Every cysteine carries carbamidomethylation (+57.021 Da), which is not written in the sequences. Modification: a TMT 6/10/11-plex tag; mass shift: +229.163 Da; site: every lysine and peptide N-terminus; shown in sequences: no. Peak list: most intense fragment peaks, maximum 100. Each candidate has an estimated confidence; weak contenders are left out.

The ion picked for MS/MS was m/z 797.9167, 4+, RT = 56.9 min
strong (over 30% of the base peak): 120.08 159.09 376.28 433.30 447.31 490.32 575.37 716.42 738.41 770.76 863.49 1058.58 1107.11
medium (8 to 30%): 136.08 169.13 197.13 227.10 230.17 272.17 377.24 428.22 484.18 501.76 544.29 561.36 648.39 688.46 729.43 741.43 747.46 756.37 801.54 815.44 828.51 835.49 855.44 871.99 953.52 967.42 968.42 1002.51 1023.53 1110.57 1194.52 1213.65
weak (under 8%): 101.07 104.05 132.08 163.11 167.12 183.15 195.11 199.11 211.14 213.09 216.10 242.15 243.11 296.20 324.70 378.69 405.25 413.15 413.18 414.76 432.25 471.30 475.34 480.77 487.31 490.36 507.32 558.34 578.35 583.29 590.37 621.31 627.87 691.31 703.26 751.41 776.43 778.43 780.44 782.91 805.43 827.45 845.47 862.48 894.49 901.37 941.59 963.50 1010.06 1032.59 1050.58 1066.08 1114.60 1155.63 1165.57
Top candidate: EANPDVFYMSLQNSSSGALM[Oxidation]LIQAK
P(correct): 0.55
Competing matches: EANPDVFYM[Oxidation]SLQNSSSGALMLIQAK, probability 0.35
Positional isomers that this scan does not fully resolve.
Organism: Oceanidesulfovibrio marinus; Precursor neutral mass: 3187.638 Da
Peak identities for the leading candidate: [(120.08, "imm. F"), (376.28, "y1"), (575.37, "y3"), (447.31, "y2"), (855.44, "b6"), (136.08, "imm. Y"), (230.17, "whole tag"), (1002.51, "b7"), (688.46, "y4"), (756.37, "b5"), (544.29, "b3"), (801.54, "y5"), (1165.57, "b8"), (558.34, "y3-NH3"), (216.10, "SGA internal"), (101.07, "imm. Q"), (242.15, "GAL internal"), (827.45, "a6"), (894.49, "y15-H2O^2"), (104.05, "imm. M")]

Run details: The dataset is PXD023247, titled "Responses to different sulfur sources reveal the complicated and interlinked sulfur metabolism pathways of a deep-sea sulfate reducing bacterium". The origin of the sample is Oceanidesulfovibrio marinus. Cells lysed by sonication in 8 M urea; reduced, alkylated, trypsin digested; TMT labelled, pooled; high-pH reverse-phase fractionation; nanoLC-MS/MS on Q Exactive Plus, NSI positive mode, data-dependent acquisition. Experimental condition: run type: fraction series; strain: CS1; material: cells. Cleaved with trypsin. Acquired on Q Exactive Plus with HCD.